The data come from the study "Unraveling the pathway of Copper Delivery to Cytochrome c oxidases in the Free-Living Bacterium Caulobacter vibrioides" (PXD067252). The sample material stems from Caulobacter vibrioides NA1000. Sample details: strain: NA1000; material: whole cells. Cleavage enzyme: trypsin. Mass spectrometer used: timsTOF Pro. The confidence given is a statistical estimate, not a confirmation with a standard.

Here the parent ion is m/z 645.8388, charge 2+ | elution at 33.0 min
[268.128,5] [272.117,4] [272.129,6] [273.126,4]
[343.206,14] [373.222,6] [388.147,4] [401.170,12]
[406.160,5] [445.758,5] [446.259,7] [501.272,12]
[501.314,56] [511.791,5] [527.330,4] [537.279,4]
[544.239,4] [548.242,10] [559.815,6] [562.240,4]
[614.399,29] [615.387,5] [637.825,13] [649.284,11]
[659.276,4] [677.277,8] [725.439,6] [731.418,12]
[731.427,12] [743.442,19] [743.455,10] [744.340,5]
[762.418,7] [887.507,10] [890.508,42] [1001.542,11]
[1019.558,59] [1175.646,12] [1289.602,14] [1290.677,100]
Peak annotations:
* 501.31 = y4
* 614.40 = y5
* 743.44 = y6
* 890.51 = y7
* 445.76 = y7++
* 1019.56 = y8
* 559.82 = y9++
* 1175.65 = y10
* 272.13 = b3
* 401.17 = b4
* 548.24 = b5
* 677.28 = b6
* 725.44 = y6-H2O
* 1001.54 = y8-H2O
* 501.27 = y8-H2O++
* 659.28 = b6-H2O
* 649.28 = a6
* 1290.68 = p
Candidate sequences:
1. DGVEFELPTRK (almost certain, 99%)
Theoretical neutral mass: 1289.6616 Da
Intensity explained: 72%
Bonds covered: 7 of 10
From protein: tRNA pseudouridine synthase B (truB, P58063)
Position in protein: 141-151
Taxon: Caulobacter vibrioides
Probably mixed in: SGSSSGVGFAIPAR (2+, m/z 646.83): b5 406.16, y5 527.33, y7 731.42, y9 887.51